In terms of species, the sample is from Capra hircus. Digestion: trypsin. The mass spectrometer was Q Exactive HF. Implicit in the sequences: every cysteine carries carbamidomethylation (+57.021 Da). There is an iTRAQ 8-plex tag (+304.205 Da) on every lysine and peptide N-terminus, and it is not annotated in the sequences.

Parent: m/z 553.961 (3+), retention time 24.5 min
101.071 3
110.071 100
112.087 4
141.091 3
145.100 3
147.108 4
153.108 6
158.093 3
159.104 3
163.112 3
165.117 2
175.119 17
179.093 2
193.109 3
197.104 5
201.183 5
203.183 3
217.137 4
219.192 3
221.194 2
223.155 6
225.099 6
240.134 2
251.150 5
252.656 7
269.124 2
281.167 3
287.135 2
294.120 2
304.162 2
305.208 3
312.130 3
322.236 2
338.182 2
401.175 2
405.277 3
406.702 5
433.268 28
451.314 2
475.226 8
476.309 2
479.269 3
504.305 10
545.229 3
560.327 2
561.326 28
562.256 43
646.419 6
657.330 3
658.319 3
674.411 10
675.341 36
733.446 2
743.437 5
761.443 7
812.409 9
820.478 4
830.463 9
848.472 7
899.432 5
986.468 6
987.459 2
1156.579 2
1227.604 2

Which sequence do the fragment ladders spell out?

Precursor (3+) at m/z 553.961: neutral mass 1658.861 Da.

y series, reading in from the C-terminus, initial value water plus a proton (19.018):
y1 175.119: +156.101 = R
y2 304.162: +129.043 = E
y4 475.226: +171.064 = a mass that would fit G + N
y5 562.256: +87.030 = S
y6 675.341: +113.085 = L/I
y7 812.409: +137.068 = H
y8 899.432: +87.023 = S
y9 986.468: +87.036 = S
y11 1156.579: +170.111 = a mass that would fit A + V, or G + L/I
y12 1227.604: +71.025 = A
How far from the last y ion to MH+? 432.26 = Q with the terminal +304.21

The b series is read from the N-terminus and starts from a proton (1.007):
b1 433.268: +432.261 = Q with the terminal +304.21
b2 504.305: +71.037 = A
b3 561.326: +57.021 = G
b4 674.411: +113.085 = L/I
b5 761.443: +87.032 = S
b6 848.472: +87.029 = S

What the steps support is QAGLSSHLS{171.064}ER; they leave the rest open. Mass does not tell L from I, so L stands for either.

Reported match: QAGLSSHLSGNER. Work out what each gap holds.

171.064 Da is GN, whose residues add up to 171.064.
The peptide's calculated mass is 1658.864 Da.

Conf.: almost certain, 99%
Fragment ions: {"175.119": "y1", "304.162": "y2", "475.226": "y4", "562.256": "y5", "675.341": "y6", "812.409": "y7", "406.702": "y7^2", "899.432": "y8", "986.468": "y9", "1156.579": "y11", "1227.604": "y12", "433.268": "b1", "504.305": "b2", "561.326": "b3", "674.411": "b4", "761.443": "b5", "848.472": "b6", "158.093": "y1-NH3", "287.135": "y2-NH3", "401.175": "y3-NH3", "545.229": "y5-NH3", "657.330": "y6-H2O", "658.319": "y6-NH3", "743.437": "b5-H2O", "830.463": "b6-H2O", "405.277": "a1", "476.309": "a2", "646.419": "a4", "733.446": "a5", "820.478": "a6", "197.104": "int(SH-CO)", "223.155": "int(HL-CO)", "225.099": "int(SH)", "251.150": "int(HL)", "294.120": "int(SSH-H2O)", "312.130": "int(SSH)", "338.182": "int(SHL)", "101.071": "Imm-Q", "110.071": "Imm-H", "112.087": "Imm-R-NH3"}